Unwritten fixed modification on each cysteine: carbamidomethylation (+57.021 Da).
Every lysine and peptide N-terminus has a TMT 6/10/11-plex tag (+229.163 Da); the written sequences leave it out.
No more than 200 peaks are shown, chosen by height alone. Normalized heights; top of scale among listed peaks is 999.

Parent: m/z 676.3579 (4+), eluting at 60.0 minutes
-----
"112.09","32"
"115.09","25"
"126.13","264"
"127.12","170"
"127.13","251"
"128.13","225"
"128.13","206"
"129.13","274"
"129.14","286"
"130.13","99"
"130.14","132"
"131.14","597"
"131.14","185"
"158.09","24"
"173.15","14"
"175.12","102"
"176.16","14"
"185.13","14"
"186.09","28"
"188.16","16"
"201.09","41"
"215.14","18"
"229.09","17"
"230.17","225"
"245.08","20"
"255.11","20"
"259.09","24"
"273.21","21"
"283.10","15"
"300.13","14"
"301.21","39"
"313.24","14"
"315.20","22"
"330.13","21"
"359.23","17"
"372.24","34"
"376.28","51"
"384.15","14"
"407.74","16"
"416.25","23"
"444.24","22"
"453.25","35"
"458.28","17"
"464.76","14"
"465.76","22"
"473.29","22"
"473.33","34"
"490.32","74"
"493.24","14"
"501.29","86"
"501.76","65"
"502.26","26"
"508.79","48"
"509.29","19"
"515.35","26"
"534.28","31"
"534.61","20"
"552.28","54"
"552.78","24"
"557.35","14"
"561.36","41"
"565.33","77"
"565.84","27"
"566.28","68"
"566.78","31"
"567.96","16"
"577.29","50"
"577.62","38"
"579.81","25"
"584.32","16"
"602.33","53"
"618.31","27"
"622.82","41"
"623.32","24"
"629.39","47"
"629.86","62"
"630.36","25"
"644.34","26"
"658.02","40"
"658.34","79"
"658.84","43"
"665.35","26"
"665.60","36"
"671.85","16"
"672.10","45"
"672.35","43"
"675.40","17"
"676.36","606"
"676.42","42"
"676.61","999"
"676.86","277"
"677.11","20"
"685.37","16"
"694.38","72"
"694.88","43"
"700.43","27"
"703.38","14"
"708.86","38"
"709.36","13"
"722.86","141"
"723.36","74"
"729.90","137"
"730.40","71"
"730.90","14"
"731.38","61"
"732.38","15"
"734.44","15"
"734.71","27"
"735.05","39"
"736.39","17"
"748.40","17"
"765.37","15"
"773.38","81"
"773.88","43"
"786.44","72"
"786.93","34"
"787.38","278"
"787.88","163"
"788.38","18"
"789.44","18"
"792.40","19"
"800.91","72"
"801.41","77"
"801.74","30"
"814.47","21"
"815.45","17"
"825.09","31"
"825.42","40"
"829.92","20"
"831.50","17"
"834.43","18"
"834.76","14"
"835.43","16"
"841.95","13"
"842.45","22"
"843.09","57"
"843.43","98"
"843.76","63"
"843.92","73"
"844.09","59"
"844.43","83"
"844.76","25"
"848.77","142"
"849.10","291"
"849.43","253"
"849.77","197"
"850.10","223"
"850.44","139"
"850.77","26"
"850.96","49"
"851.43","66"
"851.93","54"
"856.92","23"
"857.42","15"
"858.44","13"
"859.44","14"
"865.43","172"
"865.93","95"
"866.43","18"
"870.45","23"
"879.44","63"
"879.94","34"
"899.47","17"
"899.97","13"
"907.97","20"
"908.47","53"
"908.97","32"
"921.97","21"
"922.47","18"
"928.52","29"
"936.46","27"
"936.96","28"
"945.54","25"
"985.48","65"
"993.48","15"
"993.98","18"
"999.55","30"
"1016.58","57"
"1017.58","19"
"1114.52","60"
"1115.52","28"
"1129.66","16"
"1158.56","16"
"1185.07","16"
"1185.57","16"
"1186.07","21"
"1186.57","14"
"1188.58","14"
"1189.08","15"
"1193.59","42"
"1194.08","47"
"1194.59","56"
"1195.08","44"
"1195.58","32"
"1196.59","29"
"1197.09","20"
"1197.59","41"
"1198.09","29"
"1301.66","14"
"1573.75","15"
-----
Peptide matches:
1. RAAETERDELAEEIANNANK (0.95)
Mods: only the fixed ones
Molecular formula: C106[13C]8H190N32[15N]2O41
Calculated monoisotopic mass: 2701.4037 Da
Precursor mass error: -0.4 ppm
Residues whose order the peaks leave open: R1-E6, R7-D8, E9-A11
Fragment ions: 112.09 is R-NH3 immonium; 126.13 is reporter ion; 127.12 is reporter ion; 127.13 is reporter ion; 128.13 is reporter ion; 128.13 is reporter ion; 129.13 is reporter ion; 129.14 is reporter ion; 130.13 is reporter ion; 130.14 is reporter ion; 131.14 is reporter ion; 131.14 is reporter ion; 230.17 is intact tag; 376.28 is y1; 444.24 is b6 2+; 473.29 is y2-NH3; 490.32 is y2; 534.28 is b12 3+; 534.61 is b12 3+ isotope; 561.36 is y3; 577.29 is b13 3+; 577.62 is b13 3+ isotope; 579.81 is b8 2+; 671.85 is prec-H2O 4+; 672.10 is prec-NH3 4+; 672.35 is prec-NH3 4+ isotope; 676.36 is prec 4+; 676.61 is prec 4+ isotope; 676.86 is prec 4+ 2nd isotope; 677.11 is prec 4+ 3rd isotope; 736.39 is b11 2+; 789.44 is y5; 792.40 is b12-NH3 2+; 800.91 is b12 2+; 801.41 is b12 2+ isotope; 856.92 is b13-NH3 2+; 857.42 is b13-NH3 2+ isotope; 865.43 is b13 2+; 865.93 is b13 2+ isotope; 866.43 is b13 2+ 2nd isotope; 870.45 is b6-NH3; 899.47 is y14-H2O 2+; 899.97 is y14-H2O 2+ isotope; 908.47 is y14 2+; 908.97 is y14 2+ isotope; 921.97 is b14 2+; 922.47 is b14 2+ isotope

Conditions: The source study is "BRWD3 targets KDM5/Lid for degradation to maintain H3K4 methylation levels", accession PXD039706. The sample comes from Drosophila melanogaster. Sample details: material: embryos; time: 18-24 h after egg laying; extract: anti-HA immunoprecipitation; mixed conditions: BRWD3-HA IP and Oregon-R control IP, 3 replicates each. enzyme=trypsin. For these measurements the instrument was Orbitrap Fusion and fragmentation was done by HCD.